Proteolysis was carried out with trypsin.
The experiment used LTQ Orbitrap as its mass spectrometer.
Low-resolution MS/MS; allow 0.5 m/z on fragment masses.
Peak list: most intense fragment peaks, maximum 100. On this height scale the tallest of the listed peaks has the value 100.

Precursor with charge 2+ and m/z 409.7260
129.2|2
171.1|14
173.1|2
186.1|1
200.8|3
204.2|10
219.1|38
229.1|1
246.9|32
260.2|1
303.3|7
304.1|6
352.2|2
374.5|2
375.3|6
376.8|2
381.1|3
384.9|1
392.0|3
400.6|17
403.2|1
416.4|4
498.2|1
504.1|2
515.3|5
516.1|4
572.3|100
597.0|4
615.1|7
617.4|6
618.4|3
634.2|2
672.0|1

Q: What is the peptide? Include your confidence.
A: DMGVLVGK, 99%

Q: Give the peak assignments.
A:
572.3: y6
219.1: a2
246.9: b2
400.6: parent-H2O^2
204.2: y2
303.3: y3
615.1: b6
515.3: y5
352.2: y7^2

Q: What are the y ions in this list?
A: y2, y3, y5, y6 and y7.

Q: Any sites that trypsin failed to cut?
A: None present.

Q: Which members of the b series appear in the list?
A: b2 and b6.

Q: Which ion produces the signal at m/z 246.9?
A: For m/z 246.9, the assignment is b2: the first 2 residues (DM), charge 1+.